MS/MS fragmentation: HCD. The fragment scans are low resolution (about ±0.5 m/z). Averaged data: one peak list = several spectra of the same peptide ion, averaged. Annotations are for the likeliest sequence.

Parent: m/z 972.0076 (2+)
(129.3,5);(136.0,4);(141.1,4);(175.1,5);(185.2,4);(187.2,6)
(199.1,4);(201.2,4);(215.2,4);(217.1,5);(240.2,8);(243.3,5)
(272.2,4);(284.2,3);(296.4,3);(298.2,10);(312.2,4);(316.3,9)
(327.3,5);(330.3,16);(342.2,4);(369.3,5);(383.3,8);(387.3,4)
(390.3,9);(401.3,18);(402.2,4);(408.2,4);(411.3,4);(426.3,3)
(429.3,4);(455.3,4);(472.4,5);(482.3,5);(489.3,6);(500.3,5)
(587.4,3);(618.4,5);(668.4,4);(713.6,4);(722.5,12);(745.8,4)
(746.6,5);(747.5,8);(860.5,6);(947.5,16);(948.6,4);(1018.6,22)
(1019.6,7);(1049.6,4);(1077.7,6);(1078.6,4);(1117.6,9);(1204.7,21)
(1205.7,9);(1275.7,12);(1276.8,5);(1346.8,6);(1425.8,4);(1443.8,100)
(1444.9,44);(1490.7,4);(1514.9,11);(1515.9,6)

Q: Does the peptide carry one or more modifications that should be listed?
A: No modification to report.

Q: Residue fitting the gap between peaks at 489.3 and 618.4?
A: That is a gap of 129.1, so it matches glutamate (E) (residue mass 129.0).

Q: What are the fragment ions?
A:
y1: 175.1
y3: 390.3
y4: 489.3
y5: 618.4
y6: 747.5
y7: 860.5
y8: 947.5
y9: 1018.6
y10: 1117.6
y11: 1204.7
y12: 1275.7
y13: 1346.8
y14: 1443.8
y14²⁺: 722.5
y15: 1514.9
b2: 187.2
b3: 316.3
b4: 429.3
b5: 500.3
b7: 668.4
y14-H2O: 1425.8
b3-H2O: 298.2
b4-H2O: 411.3
b5-H2O: 482.3
a4: 401.3
y8 isotope: 948.6
y9 isotope: 1019.6
y11 isotope: 1205.7
y12 isotope: 1276.8
y14 isotope: 1444.9
y15 isotope: 1515.9

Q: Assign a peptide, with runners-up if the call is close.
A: VSELAPAASVASLEEVSQR
Certainty: secure, 99%

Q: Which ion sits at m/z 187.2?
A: The peak at m/z 187.2 is assigned to b2, which represents the first 2 residues (VS), charge 1+.

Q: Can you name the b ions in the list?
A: b2, b3, b4, b5 and b7.

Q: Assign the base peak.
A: The ion observed at m/z 1443.8 is y14. It represents the last 14 residues (PAASVASLEEVSQR), charge 1+.